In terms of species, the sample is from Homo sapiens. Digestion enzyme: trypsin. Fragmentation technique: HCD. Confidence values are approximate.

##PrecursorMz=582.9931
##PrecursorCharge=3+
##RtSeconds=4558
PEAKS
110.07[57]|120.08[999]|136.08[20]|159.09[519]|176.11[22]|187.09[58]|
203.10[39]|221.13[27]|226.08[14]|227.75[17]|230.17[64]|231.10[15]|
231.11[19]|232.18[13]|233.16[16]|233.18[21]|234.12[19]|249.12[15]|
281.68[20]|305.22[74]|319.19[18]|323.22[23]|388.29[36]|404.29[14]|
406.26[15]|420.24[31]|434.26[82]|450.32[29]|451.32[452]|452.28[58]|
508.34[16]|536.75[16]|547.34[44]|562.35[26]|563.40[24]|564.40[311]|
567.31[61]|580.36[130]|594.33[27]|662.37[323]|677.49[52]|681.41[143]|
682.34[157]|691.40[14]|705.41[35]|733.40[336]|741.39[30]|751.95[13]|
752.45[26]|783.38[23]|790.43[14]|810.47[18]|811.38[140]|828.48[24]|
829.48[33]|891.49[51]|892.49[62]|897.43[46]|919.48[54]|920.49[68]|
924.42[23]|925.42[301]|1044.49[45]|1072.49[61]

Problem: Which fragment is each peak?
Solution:
y1 451.32
y2 580.36
y3 681.41
y4 828.48
b1 434.26
b2 547.34
b3 662.37
b4 733.40
b5 919.48
y2-H2O 562.35
y2-H2O 2+ 281.68
y4-H2O 810.47
a1 406.26
a4 705.41
a5 891.49
internal TE-CO 203.10
internal FT-CO 221.13
internal TE 231.10
internal FT-H2O 231.11
internal FT 249.12
immonium F 120.08
immonium W 159.09
tag ion 305.22

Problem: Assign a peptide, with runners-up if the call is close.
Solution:
- [TMTpro]-EIDAWFTEK[TMTpro] | 99%